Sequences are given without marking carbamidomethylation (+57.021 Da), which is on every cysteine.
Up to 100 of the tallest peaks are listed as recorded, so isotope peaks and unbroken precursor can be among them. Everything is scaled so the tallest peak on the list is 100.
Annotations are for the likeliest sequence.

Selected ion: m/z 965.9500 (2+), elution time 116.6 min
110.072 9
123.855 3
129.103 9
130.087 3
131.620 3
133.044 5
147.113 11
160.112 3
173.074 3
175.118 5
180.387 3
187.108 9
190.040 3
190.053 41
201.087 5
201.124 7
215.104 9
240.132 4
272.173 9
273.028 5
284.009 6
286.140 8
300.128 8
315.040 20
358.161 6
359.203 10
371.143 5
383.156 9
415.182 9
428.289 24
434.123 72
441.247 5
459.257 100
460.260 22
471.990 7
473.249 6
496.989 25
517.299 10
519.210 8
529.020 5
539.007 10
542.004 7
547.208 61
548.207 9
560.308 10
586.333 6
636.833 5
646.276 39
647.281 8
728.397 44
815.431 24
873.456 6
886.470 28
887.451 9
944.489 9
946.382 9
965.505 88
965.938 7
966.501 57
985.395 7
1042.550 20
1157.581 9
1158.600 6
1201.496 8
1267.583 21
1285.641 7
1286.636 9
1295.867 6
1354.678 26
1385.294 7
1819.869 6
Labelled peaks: y5 = 459.26, b3 = 434.12, b4 = 547.21, y8 = 728.40, b1 = 190.05, b5 = 646.28, y10 = 886.47, y9 = 815.43, y5 isotope = 460.26, y12 = 1042.55, y1 = 147.11, y6 = 560.31, b4 isotope = 548.21, b8 = 946.38, y13 = 1157.58, y2-NH3 = 187.11, y14 isotope = 1286.64, y1-H2O = 129.10, b5 isotope = 647.28, a4 = 519.21, y14 = 1285.64, internal EDL = 358.16, y5-H2O = 441.25, y1-NH3 = 130.09
Possible peptides: {"[+42.0106]-M[+15.9949]EDLVQDGVASPATPGTGK": "90%"}
Theoretical neutral mass: 1929.8990 Da
Share of listed intensity explained: 52%
From protein: GRIP and coiled-coil domain-containing protein 2 (GCC2, Q8IWJ2)
Measured neutral mass: 1929.885 Da
Likely interfering peptide: DVAECGPQQELDLNSPR (2+), giving y1 = 175.12, b2 = 215.10, y2 = 272.17, b3 = 286.14, y3 = 359.20, b4 = 415.18, y4 = 473.25, y5 = 586.33

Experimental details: The sample was taken from Homo sapiens. Sample details: strain: HEK293T; material: cells; method: Q Exactive, data-dependent MS/MS. Digest: trypsin. Fragmentation was carried out by HCD.